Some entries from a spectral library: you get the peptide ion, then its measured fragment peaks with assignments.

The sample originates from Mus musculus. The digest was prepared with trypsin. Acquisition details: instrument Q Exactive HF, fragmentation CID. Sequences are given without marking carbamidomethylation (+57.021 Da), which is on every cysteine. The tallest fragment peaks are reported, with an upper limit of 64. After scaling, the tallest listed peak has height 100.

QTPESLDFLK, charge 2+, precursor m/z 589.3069
212.1022	4	b2-H2O+
227.1017	3	int(PE)
260.1952	3	y2+
310.2094	2	?
314.1315	3	int(PES)
319.2061	3	?
408.2691	3	?
463.2191	3	int(SLDF)
466.2479	4	y8-NH3++
478.2226	3	?
490.2249	4	?
498.2702	4	?
502.2956	3	?
508.2012	3	?
522.2918	9	y4+
524.2324	4	?
532.2743	4	?
541.8469	2	?
542.2450	13	int(PESLD)
549.2862	3	?
559.7654	3	?
565.3071	5	?
572.7937	3	?
598.2703	3	?
628.3078	3	?
635.3717	6	y5+
661.3143	3	?
661.3365	3	?
671.3005	6	?
689.3129	11	int(PESLDF)
701.3123	4	?
705.3593	3	?
719.3147	3	?
722.4080	33	y6+
736.3093	4	?
753.3427	9	b7-H2O+
757.3671	2	?
774.4008	6	?
786.3928	2	?
802.4025	10	?
814.4003	6	?
819.4040	3	?
833.4366	3	y7-H2O+
833.4615	3	?
851.4469	20	y7+
856.5273	2	?
900.4120	6	b8-H2O+
905.4170	3	?
912.4724	2	?
927.5162	2	?
930.4892	3	y8-H2O+
931.4857	4	y8-NH3+
935.4525	5	?
948.5019	100	y8+
962.4976	2	?
962.5222	3	?
966.4726	5	?
966.5046	3	?
984.5996	3	?
1049.5530	5	y9+
1141.5829	10	?
1159.5985	18	?
1160.4456	6	?
1176.6494	22	?
P(correct): 99%